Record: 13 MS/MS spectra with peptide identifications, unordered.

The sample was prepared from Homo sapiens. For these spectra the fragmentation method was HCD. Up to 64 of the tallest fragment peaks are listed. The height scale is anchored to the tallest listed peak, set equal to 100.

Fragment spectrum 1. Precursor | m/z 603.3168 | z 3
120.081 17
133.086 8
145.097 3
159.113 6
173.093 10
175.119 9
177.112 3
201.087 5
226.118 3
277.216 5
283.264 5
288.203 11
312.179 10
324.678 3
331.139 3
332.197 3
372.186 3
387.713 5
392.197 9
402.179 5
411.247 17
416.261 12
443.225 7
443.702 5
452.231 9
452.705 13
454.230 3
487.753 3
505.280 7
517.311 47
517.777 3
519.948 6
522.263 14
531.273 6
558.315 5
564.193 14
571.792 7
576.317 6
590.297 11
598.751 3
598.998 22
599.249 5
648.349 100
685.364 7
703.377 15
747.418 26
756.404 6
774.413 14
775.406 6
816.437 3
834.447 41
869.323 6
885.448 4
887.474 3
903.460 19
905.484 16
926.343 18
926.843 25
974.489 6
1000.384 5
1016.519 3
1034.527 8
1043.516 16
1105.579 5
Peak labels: 175.119: y1 +R, 288.203: y2 +L, 416.261: y3 +Q, 517.311: y4 +T, 648.349: y5 +M, 324.678: y5 2+, 747.418: y6 +V, 834.447: y7 +S, 905.484: y8 +A, 1034.527: y9 +E, 517.777: y9 2+, 1105.579: y10 +A, 173.093: b2 +AT, 372.186: b4 +AQ, 443.225: b5 +A, 590.297: b6 +F, 703.377: b7 +L, 774.413: b8 +A, 903.460: b9 +E, 974.489: b10 +A, 816.437: y7-H2O, 887.474: y8-H2O, 1016.519: y9-H2O, 226.118: b3-H2O, 685.364: b7-H2O, 756.404: b8-H2O, 885.448: b9-H2O, 1043.516: b11-H2O, 145.097: a2, 201.087: int(AE), 332.197: int(AFL), 120.081: F immonium
Sequence: ATAQAFLAEASVMTQLR
Certainty: firm, 99%
Modifications: none | Monoisotopic mass: 1806.9298 Da

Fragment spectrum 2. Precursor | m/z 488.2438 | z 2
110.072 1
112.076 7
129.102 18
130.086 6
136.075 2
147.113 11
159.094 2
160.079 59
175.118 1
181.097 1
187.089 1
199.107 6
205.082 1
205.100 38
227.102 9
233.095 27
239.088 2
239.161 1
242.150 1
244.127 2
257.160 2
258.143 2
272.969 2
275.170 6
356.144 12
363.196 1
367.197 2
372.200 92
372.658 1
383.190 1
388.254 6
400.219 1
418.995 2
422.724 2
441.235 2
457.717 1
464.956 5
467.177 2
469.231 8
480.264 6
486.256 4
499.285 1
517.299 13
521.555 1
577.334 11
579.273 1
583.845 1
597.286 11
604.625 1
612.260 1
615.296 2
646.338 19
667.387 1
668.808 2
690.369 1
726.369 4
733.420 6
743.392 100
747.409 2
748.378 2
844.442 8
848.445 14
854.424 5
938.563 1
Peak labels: 147.113: y1 +K, 275.170: y2 +Q, 388.254: y3 +L, 517.299: y4 +E, 646.338: y5 +E, 743.392: y6 +P, 372.200: y6 2+, 844.442: y7 +T, 422.724: y7 2+, 233.095: b2 +MT, 129.102: y1-H2O, 130.086: y1-NH3, 257.160: y2-H2O, 258.143: y2-NH3, 499.285: y4-H2O, 726.369: y6-NH3, 363.196: y6-H2O 2+, 205.100: a2, 181.097: int(TP-H2O), 199.107: int(TP), 227.102: int(PE), 242.150: int(LQ), 356.144: int(PEE), 469.231: int(PEEL), 597.286: int(PEELQ)
Sequence: MTPEELQK
Certainty: firm, 99%
Modifications: none | Monoisotopic mass: 974.4743 Da

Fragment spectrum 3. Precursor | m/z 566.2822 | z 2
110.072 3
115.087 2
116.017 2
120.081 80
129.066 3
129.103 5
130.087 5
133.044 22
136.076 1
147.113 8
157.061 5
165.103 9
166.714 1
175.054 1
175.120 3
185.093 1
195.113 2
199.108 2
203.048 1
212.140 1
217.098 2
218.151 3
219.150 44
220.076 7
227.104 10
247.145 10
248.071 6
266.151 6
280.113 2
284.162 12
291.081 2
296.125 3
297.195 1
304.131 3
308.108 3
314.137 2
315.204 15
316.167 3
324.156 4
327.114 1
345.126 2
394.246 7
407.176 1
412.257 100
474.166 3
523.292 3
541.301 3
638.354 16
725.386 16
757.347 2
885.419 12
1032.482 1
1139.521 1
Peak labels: 147.113: y1 +K, 218.151: y2 +A, 315.204: y3 +P, 412.257: y4 +P, 541.301: y5 +E, 638.354: y6 +P, 725.386: y7 +S, 885.419: y8 +C[Carbamidomethyl], 1032.482: y9 +F, 247.145: b2 +VF, 407.176: b3 +C[Carbamidomethyl], 129.103: y1-H2O, 130.087: y1-NH3, 297.195: y3-H2O, 394.246: y4-H2O, 523.292: y5-H2O, 219.150: a2, 185.093: int(SP), 195.113: int(PP), 199.108: int(PE-CO), 220.076: int(C[Carbamidomethyl]S-CO), 227.104: int(PE), 248.071: int(C[Carbamidomethyl]S), 266.151: int(PPA), 280.113: int(FC[Carbamidomethyl]-CO), 296.125: int(SPE-H2O), 308.108: int(FC[Carbamidomethyl]), 314.137: int(SPE), 324.156: int(PEP), 327.114: int(C[Carbamidomethyl]SP-H2O), 345.126: int(C[Carbamidomethyl]SP), 474.166: int(C[Carbamidomethyl]SPE), 120.081: F immonium, 133.044: C(cam) immonium
Sequence: VFC[Carbamidomethyl]SPEPPAK
Certainty: firm, 99%
Modifications: carbamidomethylation on C3 | Monoisotopic mass: 1130.5430 Da

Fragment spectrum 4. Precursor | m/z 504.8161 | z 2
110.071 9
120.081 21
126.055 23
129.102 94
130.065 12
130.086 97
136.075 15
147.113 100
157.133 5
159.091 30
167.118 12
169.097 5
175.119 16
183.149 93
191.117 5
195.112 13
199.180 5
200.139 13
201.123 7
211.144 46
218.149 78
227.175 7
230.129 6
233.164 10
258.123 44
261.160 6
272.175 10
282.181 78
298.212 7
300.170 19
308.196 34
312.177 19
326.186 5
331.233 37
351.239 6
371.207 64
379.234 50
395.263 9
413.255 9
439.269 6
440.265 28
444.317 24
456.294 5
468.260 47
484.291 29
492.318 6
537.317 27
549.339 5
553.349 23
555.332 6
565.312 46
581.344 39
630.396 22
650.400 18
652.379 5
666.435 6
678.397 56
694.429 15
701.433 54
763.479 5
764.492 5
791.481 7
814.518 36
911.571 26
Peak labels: 147.113: y1 +K, 218.149: y2 +A, 331.233: y3 +L, 444.317: y4 +L, 630.396: y5 +W, 701.433: y6 +A, 814.518: y7 +L, 911.571: y8 +P, 195.112: b2 +PP, 308.196: b3 +L, 379.234: b4 +A, 565.312: b5 +W, 678.397: b6 +L, 791.481: b7 +L, 129.102: y1-H2O, 130.086: y1-NH3, 200.139: y2-H2O, 201.123: y2-NH3, 167.118: a2, 351.239: a4, 537.317: a5, 650.400: a6, 183.149: int(PL-CO), 199.180: int(LL-CO), 211.144: int(PL), 227.175: int(LL), 230.129: int(AW-CO), 258.123: int(AW), 272.175: int(WL-CO), 282.181: int(PLA), 298.212: int(LLA), 300.170: int(WL), 371.207: int(LAW), 413.255: int(WLL), 468.260: int(PLAW), 484.291: int(LAWL), 581.344: int(PLAWL), 694.429: int(PLAWLL), 159.091: W immonium
Sequence: PPLAWLLAK
Certainty: firm, 99%
Modifications: none | Monoisotopic mass: 1007.6168 Da

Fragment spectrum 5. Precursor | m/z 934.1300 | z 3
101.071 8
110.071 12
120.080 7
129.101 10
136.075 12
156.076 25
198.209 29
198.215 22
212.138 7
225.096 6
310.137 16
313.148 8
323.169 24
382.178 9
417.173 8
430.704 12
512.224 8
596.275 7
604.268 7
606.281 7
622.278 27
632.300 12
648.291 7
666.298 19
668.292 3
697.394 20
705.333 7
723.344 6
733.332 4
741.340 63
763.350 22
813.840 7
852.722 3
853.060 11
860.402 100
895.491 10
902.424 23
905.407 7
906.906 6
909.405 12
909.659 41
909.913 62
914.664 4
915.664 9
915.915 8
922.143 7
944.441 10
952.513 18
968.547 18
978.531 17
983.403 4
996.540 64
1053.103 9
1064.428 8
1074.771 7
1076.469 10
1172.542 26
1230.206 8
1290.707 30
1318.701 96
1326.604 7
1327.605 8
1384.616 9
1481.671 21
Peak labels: 156.076: y1 +H, 512.224: y4 +PMQ, 666.298: y6 +PG, 763.350: y7 +P, 382.178: y7 2+, 860.402: y8 +P, 430.704: y8 2+, 1172.542: y11 +PSQ, 1384.616: y13 +PD, 1481.671: y14 +P, 741.340: y14 2+, 902.424: y17 2+ +PPQ, 697.394: b7, 895.491: b9 +PT, 996.540: b10 +T, 1318.701: b13 +PPQ, 978.531: b10-H2O, 968.547: a10, 1290.707: a13, 310.137: int(PPD), 313.148: int(PSQ), 323.169: int(PPQ), 622.278: int(PPDPSQ), 632.300: int(PPQPPD), 101.071: Q immonium, 110.071: H immonium
Sequence: RATLGPTPTTPPQPPDPSQPPPGPMQH as its M+1 isotope
Certainty: good, 90%
Modifications: none | Monoisotopic mass: 2798.3810 Da

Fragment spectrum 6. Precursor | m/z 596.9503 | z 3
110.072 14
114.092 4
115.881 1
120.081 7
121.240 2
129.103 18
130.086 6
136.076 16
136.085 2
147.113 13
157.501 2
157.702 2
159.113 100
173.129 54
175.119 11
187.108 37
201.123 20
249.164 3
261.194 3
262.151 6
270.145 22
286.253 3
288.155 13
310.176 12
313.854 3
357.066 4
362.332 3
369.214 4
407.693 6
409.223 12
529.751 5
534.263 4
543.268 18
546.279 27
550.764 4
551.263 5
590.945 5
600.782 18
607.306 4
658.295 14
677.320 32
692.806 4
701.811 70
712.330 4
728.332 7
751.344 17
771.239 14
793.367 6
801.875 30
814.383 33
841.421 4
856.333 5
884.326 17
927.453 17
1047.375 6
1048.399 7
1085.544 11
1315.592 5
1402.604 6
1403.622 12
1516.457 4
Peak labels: 175.119: y1 +R, 262.151: y2 +S, 409.223: y3 +F, 546.279: y4 +H, 677.320: y5 +M, 814.383: y6 +H, 407.693: y6 2+, 927.453: y7 +L, 1085.544: y9 +GT, 543.268: y9 2+, 600.782: y10 2+ +D, 1315.592: y11 +D, 658.295: y11 2+, 1402.604: y12 +S, 701.811: y12 2+, 751.344: y13 2+ +V, 801.875: y14 2+ +T, 187.108: b2 +SV, 288.155: b3 +T, 534.263: y9-H2O 2+, 692.806: y12-H2O 2+, 793.367: y14-NH3 2+, 270.145: b3-H2O, 369.214: b4-H2O, 159.113: a2, 590.945: precursor-H2O 3+, 173.129: int(VT-CO), 201.123: int(VT), 110.072: H immonium, 120.081: F immonium
Sequence: SVTVSDDGTLHMHFSR
Certainty: firm, 99%
Modifications: none | Monoisotopic mass: 1787.8261 Da

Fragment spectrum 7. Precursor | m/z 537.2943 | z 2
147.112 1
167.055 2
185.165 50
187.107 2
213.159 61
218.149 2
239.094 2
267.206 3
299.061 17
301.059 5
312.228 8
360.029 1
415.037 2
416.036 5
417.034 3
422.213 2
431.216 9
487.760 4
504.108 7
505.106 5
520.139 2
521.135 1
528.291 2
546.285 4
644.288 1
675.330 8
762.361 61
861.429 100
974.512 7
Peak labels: 147.112: y1 +K, 218.149: y2 +A, 546.285: y5 +DNV, 675.330: y6 +E, 762.361: y7 +S, 861.429: y8 +V, 431.216: y8 2+, 974.512: y9 +L, 487.760: y9 2+, 213.159: b2 +VL, 312.228: b3 +V, 422.213: y8-H2O 2+, 185.165: a2, 528.291: precursor-H2O 2+, 187.107: int(VS)
Sequence: VLVSEDNVAK
Certainty: firm, 99%
Modifications: none | Monoisotopic mass: 1072.5764 Da

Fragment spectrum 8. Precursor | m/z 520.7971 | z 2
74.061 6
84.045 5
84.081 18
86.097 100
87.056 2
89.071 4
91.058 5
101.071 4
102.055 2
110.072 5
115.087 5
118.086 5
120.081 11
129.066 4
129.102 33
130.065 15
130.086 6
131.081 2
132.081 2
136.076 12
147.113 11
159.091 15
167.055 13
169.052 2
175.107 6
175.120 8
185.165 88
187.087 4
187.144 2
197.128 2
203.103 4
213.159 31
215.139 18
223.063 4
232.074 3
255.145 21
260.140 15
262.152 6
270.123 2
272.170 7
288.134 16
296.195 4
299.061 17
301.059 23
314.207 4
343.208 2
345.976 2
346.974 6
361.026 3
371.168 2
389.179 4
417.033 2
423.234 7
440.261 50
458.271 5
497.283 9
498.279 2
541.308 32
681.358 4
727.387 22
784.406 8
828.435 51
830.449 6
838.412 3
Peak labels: 175.120: y1 +R, 272.170: y2 +P, 343.208: y3 +A, 440.261: y4 +P, 541.308: y5 +T, 727.387: y6 +W, 828.435: y7 +T, 213.159: b2 +VI, 314.207: b3 +T, 255.145: y2-NH3, 423.234: y4-NH3, 262.152: y5-H2O 2+, 296.195: b3-H2O, 185.165: a2, 187.144: int(IT-CO), 197.128: int(IT-H2O), 215.139: int(IT), 260.140: int(TW-CO), 270.123: int(TW-H2O), 288.134: int(TW), 371.168: int(TWT-H2O), 389.179: int(TWT), 74.061: T immonium, 86.097: L/I immonium, 159.091: W immonium
Sequence: VITWTPAPR
Certainty: firm, 99%
Modifications: none | Monoisotopic mass: 1039.5815 Da

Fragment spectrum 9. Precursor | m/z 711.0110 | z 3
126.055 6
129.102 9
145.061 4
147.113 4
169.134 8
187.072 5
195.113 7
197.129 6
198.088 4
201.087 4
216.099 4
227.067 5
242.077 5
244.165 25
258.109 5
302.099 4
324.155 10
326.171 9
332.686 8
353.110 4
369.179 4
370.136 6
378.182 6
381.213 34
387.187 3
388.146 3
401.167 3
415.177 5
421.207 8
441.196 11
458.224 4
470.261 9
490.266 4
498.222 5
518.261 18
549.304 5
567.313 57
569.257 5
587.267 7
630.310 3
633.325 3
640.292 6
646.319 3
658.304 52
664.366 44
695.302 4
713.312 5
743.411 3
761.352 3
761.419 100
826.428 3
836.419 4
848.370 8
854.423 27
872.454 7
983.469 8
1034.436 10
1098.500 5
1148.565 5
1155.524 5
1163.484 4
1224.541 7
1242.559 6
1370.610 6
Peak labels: 147.113: y1 +K, 244.165: y2 +P, 470.261: y4 +PE, 567.313: y5 +P, 664.366: y6 +P, 332.686: y6 2+, 761.419: y7 +P, 381.213: y7 2+, 1148.565: y11, 387.187: b3 +KEE, 458.224: b4 +A, 587.267: b5 +E, 658.304: b6 +A, 378.182: b7 2+ +P, 854.423: b8 +V, 983.469: b9 +E, 1098.500: b10 +D, 1155.524: b11 +G, 1242.559: b12 +S, 1370.610: b13 +Q, 129.102: y1-H2O, 549.304: y5-H2O, 743.411: y7-H2O, 872.454: y8-NH3, 369.179: b3-H2O, 441.196: b4-NH3, 569.257: b5-H2O, 640.292: b6-H2O, 836.419: b8-H2O, 1224.541: b12-H2O, 630.310: a6, 826.428: a8, 145.061: int(GS), 169.134: int(PV-CO), 195.113: int(PP), 197.129: int(PV), 198.088: int(SQ-H2O), 201.087: int(EA), 216.099: int(SQ), 302.099: int(EDG), 324.155: int(PPE), 326.171: int(PVE), 388.146: int(DGSQ), 401.167: int(EAEA), 421.207: int(PPPE), 498.222: int(PVEDG), 518.261: int(PPPPE)
Sequence: KEEAEAPVEDGSQPPPPEPK
Certainty: firm, 99%
Modifications: none | Monoisotopic mass: 2130.0117 Da

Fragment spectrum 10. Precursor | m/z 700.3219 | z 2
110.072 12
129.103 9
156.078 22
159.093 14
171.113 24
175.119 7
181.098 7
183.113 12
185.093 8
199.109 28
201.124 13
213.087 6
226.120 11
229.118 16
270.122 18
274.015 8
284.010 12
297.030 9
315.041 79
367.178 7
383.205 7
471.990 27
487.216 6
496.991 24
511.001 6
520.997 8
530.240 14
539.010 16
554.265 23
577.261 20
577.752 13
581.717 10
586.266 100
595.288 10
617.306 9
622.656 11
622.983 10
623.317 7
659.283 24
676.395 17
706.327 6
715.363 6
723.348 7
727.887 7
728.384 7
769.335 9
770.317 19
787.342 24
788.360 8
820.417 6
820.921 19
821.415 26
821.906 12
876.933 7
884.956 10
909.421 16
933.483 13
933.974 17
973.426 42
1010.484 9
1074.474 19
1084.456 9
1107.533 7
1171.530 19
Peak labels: 156.078: y1 +H, 270.122: y2 +N, 383.205: y3 +L, 530.240: y4 +M[Oxidation], 659.283: y5 +E, 787.342: y6 +Q, 973.426: y7 +W, 487.216: y7 2+, 1074.474: y8 +T, 1171.530: y9 +P, 586.266: y9 2+, 229.118: b2 +LD, 769.335: y6-H2O, 770.317: y6-NH3, 909.421: y7-CH4SO, 1107.533: y9-CH4SO, 554.265: y9-CH4SO 2+, 577.261: y9-H2O 2+, 577.752: y9-NH3 2+, 595.288: b5-H2O, 723.348: b6-H2O, 201.124: a2, 171.113: int(PT-CO), 181.098: int(PT-H2O), 185.093: int(DP-CO), 199.109: int(PT), 213.087: int(DP), 110.072: H immonium, 159.093: W immonium
Sequence: LDPTWQEM[Oxidation]LNH
Certainty: firm, 99%
Modifications: oxidation on M8 | Monoisotopic mass: 1398.6238 Da

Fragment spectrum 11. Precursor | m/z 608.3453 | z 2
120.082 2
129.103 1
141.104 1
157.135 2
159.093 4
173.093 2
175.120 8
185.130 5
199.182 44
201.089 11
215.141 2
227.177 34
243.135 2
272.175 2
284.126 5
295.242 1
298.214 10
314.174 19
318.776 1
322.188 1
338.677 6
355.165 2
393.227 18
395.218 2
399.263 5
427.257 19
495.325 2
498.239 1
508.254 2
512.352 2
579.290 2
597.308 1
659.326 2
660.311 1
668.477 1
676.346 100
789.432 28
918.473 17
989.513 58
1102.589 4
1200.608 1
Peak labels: 175.120: y1 +R, 322.188: y2 +F, 393.227: y3 +A, 508.254: y4 +D, 579.290: y5 +A, 676.346: y6 +P, 338.677: y6 2+, 789.432: y7 +L, 395.218: y7 2+, 918.473: y8 +E, 989.513: y9 +A, 1102.589: y10 +L, 227.177: b2 +LL, 298.214: b3 +A, 427.257: b4 +E, 659.326: y6-NH3, 199.182: a2, 399.263: a4, 157.135: int(LA-CO), 173.093: int(AE-CO), 185.130: int(LA), 201.089: int(AE), 215.141: int(EL-CO), 243.135: int(EL), 284.126: int(PAD), 314.174: int(LAE), 355.165: int(PADA), 120.082: F immonium
Sequence: LLAELPADAFR
Certainty: firm, 99%
Modifications: none | Monoisotopic mass: 1214.6659 Da

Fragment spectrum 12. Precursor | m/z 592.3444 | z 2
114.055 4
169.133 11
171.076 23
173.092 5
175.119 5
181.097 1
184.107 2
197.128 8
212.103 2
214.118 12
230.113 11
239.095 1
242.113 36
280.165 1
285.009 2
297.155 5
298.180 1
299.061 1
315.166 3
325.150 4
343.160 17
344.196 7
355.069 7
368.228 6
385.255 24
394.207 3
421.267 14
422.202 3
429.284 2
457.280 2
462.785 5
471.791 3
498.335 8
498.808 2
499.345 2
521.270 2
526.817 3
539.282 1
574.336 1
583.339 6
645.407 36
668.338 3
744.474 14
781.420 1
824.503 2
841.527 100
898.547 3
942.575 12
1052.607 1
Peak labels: 175.119: y1 +R, 385.255: y3 +PL, 498.335: y4 +I, 645.407: y5 +F, 744.474: y6 +V, 841.527: y7 +P, 421.267: y7 2+, 942.575: y8 +T, 471.791: y8 2+, 114.055: b1 +[Acetyl]-A, 171.076: b2 +G, 242.113: b3 +A, 343.160: b4 +T, 539.282: b6 +PV, 368.228: y3-NH3, 824.503: y7-NH3, 462.785: y8-H2O 2+, 526.817: y10-H2O 2+, 325.150: b4-H2O, 422.202: b5-H2O, 521.270: b6-H2O, 668.338: b7-H2O, 781.420: b8-H2O, 214.118: a3, 315.166: a4, 583.339: precursor-H2O 2+, 169.133: int(PV-CO), 173.092: int(AT), 197.128: int(PV), 212.103: int(GAT-H2O), 230.113: int(GAT), 344.196: int(PVF), 457.280: int(PVFI)
Sequence: [Acetyl]-AGATPVFIPLR
Certainty: firm, 99%
Modifications: acetylation on the N-terminus | Monoisotopic mass: 1182.6761 Da

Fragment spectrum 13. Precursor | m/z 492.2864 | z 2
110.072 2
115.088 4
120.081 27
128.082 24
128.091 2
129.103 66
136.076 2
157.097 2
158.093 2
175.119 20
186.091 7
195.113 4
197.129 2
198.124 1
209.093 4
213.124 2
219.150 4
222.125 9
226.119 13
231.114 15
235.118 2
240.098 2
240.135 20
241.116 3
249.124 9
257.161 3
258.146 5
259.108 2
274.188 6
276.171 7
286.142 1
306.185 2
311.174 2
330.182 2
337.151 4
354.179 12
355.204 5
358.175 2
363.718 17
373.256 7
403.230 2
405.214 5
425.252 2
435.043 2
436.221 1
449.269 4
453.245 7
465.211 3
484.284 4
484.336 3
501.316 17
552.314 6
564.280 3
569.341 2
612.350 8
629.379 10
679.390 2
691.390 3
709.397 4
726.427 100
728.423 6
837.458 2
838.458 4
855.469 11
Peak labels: 175.119: y1 +R, 274.188: y2 +V, 373.256: y3 +V, 501.316: y4 +Q, 629.379: y5 +Q, 726.427: y6 +P, 363.718: y6 2+, 855.469: y7 +E, 258.146: b2 +KE, 158.093: y1-NH3, 257.161: y2-NH3, 484.284: y4-NH3, 612.350: y5-NH3, 709.397: y6-NH3, 837.458: y7-H2O, 240.135: b2-H2O, 241.116: b2-NH3, 198.124: int(PQ-CO), 226.119: int(PQ), 354.179: int(PQQ), 453.245: int(PQQV), 552.314: int(PQQVV)
Sequence: KEPQQVVR
Certainty: firm, 99%
Modifications: none | Monoisotopic mass: 982.5560 Da